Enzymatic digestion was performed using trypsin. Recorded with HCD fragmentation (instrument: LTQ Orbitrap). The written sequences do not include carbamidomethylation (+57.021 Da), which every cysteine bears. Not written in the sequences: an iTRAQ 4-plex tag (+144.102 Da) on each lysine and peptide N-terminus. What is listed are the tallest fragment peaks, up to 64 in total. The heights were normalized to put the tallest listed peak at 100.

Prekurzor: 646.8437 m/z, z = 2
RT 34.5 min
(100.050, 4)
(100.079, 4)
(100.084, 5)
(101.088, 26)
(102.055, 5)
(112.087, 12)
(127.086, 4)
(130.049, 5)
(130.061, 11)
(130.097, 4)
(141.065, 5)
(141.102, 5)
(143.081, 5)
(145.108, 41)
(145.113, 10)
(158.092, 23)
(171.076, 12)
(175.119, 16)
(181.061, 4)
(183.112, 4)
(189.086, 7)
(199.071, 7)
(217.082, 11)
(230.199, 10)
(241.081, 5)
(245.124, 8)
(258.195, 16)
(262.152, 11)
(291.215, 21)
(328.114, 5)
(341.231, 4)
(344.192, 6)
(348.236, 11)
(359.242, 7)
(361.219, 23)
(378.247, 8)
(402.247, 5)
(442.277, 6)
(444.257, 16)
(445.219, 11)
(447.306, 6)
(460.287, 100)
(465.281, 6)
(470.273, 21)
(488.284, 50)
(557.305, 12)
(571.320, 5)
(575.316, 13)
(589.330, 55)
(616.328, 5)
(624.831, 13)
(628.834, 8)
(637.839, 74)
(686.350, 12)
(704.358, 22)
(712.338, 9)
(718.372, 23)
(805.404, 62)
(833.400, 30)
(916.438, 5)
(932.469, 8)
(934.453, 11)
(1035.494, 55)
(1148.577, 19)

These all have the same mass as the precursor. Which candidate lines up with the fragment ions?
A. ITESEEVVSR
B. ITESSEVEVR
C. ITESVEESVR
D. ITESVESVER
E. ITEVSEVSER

A; ITESEEVVSR.

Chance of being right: 99%
Peak annotations: 460.287 [y4] | 637.839 [parent-H2O^2+] | 805.404 [y7] | 589.330 [y5] | 1035.494 [y9] | 488.284 [b3] | 145.108 [tag ion] | 833.400 [b6] | 718.372 [y6] | 158.092 [y1-NH3] | 361.219 [y3] | 704.358 [b5] | 470.273 [b3-H2O] | 175.119 [y1] | 258.195 [b1] | 575.316 [b4] | 112.087 [imm. R-NH3] | 557.305 [b4-H2O] | 686.350 [b5-H2O] | 262.152 [y2] | 934.453 [y8] | 217.082 [int(ES)] | 230.199 [a1] | 932.469 [b7] | 245.124 [y2-NH3] | 359.242 [b2] | 189.086 [int(ES-CO)] | 199.071 [int(ES-H2O)] | 442.277 [y4-H2O] | 344.192 [y3-NH3] | 916.438 [y8-H2O] | 571.320 [y5-H2O] | 102.055 [imm. E] | 341.231 [b2-H2O]